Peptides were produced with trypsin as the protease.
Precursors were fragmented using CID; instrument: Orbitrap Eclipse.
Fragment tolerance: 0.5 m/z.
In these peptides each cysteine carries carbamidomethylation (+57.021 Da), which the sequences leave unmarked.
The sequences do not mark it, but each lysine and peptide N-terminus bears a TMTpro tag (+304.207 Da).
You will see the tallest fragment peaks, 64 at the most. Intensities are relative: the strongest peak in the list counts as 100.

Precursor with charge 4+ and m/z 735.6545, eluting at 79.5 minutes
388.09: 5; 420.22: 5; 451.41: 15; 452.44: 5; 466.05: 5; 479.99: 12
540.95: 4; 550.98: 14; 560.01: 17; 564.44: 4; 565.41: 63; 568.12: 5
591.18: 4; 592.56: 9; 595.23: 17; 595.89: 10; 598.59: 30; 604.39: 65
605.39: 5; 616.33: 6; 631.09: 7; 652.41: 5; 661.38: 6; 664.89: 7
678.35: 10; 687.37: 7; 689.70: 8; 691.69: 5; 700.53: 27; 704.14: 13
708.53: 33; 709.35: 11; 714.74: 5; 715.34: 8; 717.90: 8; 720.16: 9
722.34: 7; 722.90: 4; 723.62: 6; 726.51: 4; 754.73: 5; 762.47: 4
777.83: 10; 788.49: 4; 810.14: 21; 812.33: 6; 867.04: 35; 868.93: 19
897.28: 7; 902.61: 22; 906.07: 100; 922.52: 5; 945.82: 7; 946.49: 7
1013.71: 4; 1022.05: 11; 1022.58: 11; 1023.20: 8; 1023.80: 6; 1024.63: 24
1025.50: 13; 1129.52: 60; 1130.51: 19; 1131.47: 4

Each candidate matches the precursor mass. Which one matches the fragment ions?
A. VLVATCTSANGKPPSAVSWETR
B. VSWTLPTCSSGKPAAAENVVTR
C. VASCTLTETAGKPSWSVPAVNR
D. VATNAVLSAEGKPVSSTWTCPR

Candidate A: VLVATCTSANGKPPSAVSWETR. Matched b and y ions by option: 17 for A, 5 for B, 2 for C and 4 for D.

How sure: 99%
Peak annotations:
m/z 565.41: y10^2+
m/z 591.18: y4
m/z 604.39: b9^2+
m/z 616.33: b3
m/z 678.35: y5
m/z 687.37: b4
m/z 788.49: b5
m/z 810.14: y12^2+
m/z 867.04: y13^2+
m/z 902.61: y14^2+
m/z 906.07: b12^2+
m/z 1129.52: y10
m/z 1130.51: y10 isotope